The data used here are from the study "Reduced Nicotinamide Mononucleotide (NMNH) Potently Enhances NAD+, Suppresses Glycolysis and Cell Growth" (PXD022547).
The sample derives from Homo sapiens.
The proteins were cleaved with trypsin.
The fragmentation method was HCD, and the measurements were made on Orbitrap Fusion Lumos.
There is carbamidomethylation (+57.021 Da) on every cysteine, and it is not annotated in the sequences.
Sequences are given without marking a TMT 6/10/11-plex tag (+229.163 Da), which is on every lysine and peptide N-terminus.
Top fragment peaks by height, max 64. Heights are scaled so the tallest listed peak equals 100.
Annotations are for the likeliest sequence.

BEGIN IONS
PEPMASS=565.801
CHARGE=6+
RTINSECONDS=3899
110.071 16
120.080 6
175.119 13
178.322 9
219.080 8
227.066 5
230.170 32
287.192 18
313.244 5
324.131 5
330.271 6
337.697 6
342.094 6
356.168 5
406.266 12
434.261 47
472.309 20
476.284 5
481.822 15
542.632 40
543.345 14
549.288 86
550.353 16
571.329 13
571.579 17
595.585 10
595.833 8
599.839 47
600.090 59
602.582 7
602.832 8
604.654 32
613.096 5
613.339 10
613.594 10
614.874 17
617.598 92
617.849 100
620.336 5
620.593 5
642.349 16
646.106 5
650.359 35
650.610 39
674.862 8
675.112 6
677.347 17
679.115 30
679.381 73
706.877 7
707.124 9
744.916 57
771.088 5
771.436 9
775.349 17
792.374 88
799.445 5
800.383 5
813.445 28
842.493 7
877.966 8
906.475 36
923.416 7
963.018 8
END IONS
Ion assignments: y1 at 175.119 | y6^2 at 481.822 | y7^2 at 550.353 | y8^2 at 614.874 | y10^2 at 744.916 | y11^2 at 813.445 | y11^3 at 542.632 | y12^2 at 877.966 | y13^2 at 906.475 | y13^3 at 604.654 | y14^2 at 963.018 | y14^3 at 642.349 | y16^3 at 799.445 | b1 at 287.192 | b2 at 434.261 | b3 at 549.288 | b4 at 677.347 | b5 at 792.374 | b6 at 923.416 | b5-NH3 at 775.349 | a2 at 406.266 | internal GEH at 324.131 | internal NK at 472.309 | internal ANK at 543.345 | Imm-H at 110.071 | Imm-F at 120.080 | tag ion at 230.170
Call: GFDQDMANKIGEHMEEHGIKFIR
Match probability: 0.99
Modifications: only the fixed ones
Elemental formula: C141[13C]12H240N37[15N]3O42S2
Monoisotopic mass: 3388.7629 Da
Bond coverage: 16 of 22
Source protein: Thioredoxin reductase 1, cytoplasmic (TXNRD1, Q16881)
Precursor neutral mass: 3388.762 Da
Stretches of unproven order: N8-K9, M14-E15, G18-I22